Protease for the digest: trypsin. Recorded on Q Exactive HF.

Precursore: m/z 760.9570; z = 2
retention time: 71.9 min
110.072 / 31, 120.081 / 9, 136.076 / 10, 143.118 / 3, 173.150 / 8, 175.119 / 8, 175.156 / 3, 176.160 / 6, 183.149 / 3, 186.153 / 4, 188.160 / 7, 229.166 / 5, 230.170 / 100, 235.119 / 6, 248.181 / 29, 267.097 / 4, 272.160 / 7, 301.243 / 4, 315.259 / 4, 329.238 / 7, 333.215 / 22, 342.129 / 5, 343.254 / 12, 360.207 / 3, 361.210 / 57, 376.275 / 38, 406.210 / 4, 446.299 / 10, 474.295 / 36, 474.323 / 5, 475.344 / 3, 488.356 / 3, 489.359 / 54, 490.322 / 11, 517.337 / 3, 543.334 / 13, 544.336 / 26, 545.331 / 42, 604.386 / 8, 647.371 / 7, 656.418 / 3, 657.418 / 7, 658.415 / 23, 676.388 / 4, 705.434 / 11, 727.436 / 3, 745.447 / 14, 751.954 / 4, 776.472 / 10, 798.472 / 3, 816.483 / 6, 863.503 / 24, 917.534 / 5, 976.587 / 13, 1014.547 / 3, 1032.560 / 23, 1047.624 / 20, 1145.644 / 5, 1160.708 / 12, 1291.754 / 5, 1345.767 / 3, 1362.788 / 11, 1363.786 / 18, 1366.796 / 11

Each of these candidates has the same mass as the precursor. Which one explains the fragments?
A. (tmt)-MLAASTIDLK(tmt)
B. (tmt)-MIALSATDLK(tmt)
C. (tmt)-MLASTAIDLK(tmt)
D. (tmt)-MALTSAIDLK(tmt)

B, (tmt)-MIALSATDLK(tmt). b and y ions matched: 12 for A, 18 for B, 12 for C and 10 for D.

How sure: near certain
Marked peaks: whole tag 230.170, int. ALS 272.160, a1 333.215, b1 361.210, y1 376.275, a2 446.299, b2 474.295, y2 489.359, a3 517.337, b3 545.331, y3 604.386, b4 658.415, y4 705.434, b5-H2O 727.436, b5 745.447, parent-H2O 2+ 751.954, y5 776.472, b6-H2O 798.472, b6 816.483, y6 863.503, b7 917.534, y7 976.587, b8-H2O 1014.547, b8 1032.560, y8 1047.624, b9 1145.644, y9 1160.708